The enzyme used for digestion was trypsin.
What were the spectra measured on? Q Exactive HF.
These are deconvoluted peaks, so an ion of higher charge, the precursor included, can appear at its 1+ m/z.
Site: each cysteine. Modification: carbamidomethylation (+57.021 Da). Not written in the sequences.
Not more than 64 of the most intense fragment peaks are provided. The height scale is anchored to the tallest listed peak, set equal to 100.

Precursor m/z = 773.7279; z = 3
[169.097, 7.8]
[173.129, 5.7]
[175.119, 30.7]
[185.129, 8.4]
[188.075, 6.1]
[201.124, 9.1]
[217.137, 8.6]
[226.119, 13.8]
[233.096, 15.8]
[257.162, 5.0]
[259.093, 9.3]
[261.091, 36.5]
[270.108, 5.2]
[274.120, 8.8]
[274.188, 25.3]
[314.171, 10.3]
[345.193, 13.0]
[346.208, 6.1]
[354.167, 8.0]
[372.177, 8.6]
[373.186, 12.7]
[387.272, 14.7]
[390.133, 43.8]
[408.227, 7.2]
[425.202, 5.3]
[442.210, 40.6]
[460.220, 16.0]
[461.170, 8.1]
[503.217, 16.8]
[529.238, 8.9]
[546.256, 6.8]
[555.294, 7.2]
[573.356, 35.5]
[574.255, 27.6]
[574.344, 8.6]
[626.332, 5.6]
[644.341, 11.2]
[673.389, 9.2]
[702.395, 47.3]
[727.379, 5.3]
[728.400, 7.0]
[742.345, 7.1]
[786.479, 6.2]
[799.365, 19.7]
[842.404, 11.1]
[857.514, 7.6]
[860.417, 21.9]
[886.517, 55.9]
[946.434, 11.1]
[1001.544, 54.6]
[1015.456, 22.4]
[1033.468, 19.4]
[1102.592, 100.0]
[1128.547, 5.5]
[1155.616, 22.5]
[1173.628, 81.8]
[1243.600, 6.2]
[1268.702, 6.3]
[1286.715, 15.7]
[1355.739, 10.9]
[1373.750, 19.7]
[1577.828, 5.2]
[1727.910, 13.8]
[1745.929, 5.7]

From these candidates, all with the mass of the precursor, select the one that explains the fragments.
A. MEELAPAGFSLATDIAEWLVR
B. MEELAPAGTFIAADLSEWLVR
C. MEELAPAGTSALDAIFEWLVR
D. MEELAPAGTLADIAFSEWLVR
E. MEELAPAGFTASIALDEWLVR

A - MEELAPAGFSLATDIAEWLVR.

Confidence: confident, 99%
Interpreted peaks:
m/z 1102.59: y9
m/z 1173.63: y10
m/z 886.52: y7
m/z 1001.54: y8
m/z 702.40: y5
m/z 390.13: b3
m/z 261.09: b2
m/z 573.36: y4
m/z 175.12: y1
m/z 574.26: b5
m/z 274.19: y2
m/z 1155.62: y10-H2O
m/z 1015.46: b10-H2O
m/z 799.37: b8
m/z 1373.75: y12
m/z 1033.47: b10
m/z 503.22: b4
m/z 460.22: int(PAGFS)
m/z 233.10: a2
m/z 1286.72: y11
m/z 387.27: y3
m/z 1727.91: y16-H2O
m/z 226.12: int(PAG)
m/z 373.19: int(PAGF)
m/z 946.43: b9
m/z 1355.74: y12-H2O
m/z 314.17: int(ELA)
m/z 259.09: int(EE)
m/z 201.12: int(SL)
m/z 372.18: int(EEL)
m/z 185.13: int(LA)
m/z 354.17: int(EEL-H2O)
m/z 169.10: int(AP)
m/z 742.35: b7
m/z 546.26: a5
m/z 1268.70: y11-H2O
m/z 173.13: int(SL-CO)
m/z 1745.93: y16
m/z 1128.55: b11-H2O
m/z 1577.83: y14
m/z 257.16: y2-NH3